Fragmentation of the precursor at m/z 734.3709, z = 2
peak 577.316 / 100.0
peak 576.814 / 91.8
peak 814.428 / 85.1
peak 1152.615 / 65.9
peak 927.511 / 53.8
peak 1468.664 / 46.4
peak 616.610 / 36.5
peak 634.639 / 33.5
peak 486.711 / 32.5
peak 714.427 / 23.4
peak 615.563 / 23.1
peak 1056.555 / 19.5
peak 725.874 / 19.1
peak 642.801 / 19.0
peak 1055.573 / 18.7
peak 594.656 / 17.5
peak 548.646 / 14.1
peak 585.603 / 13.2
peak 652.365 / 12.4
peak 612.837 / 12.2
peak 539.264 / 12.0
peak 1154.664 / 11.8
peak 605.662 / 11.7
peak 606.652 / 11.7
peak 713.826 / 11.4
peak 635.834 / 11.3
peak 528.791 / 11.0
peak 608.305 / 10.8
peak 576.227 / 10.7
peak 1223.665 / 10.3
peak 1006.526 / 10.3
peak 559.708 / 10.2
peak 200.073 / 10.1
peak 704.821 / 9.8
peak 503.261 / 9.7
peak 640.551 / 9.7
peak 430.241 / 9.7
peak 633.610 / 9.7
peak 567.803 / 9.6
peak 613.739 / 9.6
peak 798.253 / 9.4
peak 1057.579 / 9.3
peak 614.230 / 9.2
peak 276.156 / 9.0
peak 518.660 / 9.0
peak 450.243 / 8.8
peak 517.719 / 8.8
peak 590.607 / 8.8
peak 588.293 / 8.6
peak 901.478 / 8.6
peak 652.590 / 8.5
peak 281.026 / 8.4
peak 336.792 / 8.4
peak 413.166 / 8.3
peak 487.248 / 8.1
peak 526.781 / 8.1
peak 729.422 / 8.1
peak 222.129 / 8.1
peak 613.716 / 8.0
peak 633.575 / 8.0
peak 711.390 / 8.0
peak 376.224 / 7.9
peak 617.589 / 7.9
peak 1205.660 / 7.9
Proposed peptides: {"DEAPQLYVLYEK": "secure, 99%"}
Modified residues: none
Chemical formula: C68H102N14O22
Calculated monoisotopic mass: 1466.7293 Da
Mass error: -1.4 ppm
Intensity explained: 40%
Backbone bonds with an ion: 6 of 11
Organism: Bos taurus
Neutral mass: 1466.727 Da
Residues the ladder does not order: D1-E2, Y7-Y10, E11-K12
Marked peaks: 276.16: y2 | 814.43: y6 | 927.51: y7 | 1055.57: y8 | 1152.62: y9 | 576.81: y9^2+ | 1223.67: y10 | 413.17: b4 | 567.80: y9-18^2+ | 1205.66: y10-18 | 577.32: y9^2+ M+1

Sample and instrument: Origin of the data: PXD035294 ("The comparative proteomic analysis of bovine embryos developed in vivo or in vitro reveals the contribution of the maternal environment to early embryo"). Organism of origin: Bos taurus. Proteolysis: trypsin. For these measurements the instrument was timsTOF.